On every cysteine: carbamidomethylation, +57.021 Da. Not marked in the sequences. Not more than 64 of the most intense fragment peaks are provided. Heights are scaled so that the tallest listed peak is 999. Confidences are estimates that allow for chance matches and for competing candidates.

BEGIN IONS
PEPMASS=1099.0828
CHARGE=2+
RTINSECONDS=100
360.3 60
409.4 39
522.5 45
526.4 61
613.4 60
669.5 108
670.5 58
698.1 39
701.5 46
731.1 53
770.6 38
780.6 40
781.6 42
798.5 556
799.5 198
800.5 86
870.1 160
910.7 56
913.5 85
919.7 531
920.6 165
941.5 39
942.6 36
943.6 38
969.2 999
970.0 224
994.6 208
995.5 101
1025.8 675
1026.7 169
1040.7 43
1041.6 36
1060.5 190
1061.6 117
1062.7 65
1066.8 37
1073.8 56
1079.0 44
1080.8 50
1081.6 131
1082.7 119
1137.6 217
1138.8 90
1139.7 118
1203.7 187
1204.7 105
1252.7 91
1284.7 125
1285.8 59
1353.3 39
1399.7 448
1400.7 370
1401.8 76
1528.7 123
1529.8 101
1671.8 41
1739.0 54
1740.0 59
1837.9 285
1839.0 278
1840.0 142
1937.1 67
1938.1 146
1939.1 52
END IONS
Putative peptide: AILVESGQPVE(me)FDEPLVVIE 90%
Modifications: methylation on E11; Stretches of unproven order: A1-E5, G7-Q8, P9-V10, D13-E14, P15-L16, I19-E20
Ions assigned: y3+ = 360.3, b5+ = 526.4, b6+ = 613.4, y6+ = 669.5, y7+ or b8+ = 798.5, y8+ = 913.5, b10+ = 994.6, b10+ isotope = 995.5, y9+ = 1060.5, y9+ isotope = 1061.6, b11+ = 1137.6, b11+ isotope = 1138.8, y10+ = 1203.7, y10+ isotope = 1204.7, b12+ = 1284.7, b12+ isotope = 1285.8, y12+ = 1399.7, y12+ isotope = 1400.7, b14+ = 1528.7, b14+ isotope = 1529.8, y15+ = 1671.8, b16+ = 1739.0, b16+ isotope = 1740.0, b17+ = 1837.9, b17+ isotope = 1839.0, b18+ = 1937.1

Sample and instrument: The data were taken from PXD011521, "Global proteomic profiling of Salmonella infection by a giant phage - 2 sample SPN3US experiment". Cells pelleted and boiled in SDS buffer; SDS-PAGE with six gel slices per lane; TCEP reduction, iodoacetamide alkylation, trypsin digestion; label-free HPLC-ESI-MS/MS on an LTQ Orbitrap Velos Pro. Cleaved with trypsin. MS used: LTQ Orbitrap Velos. Fragment m/z values are accurate only to about 0.5.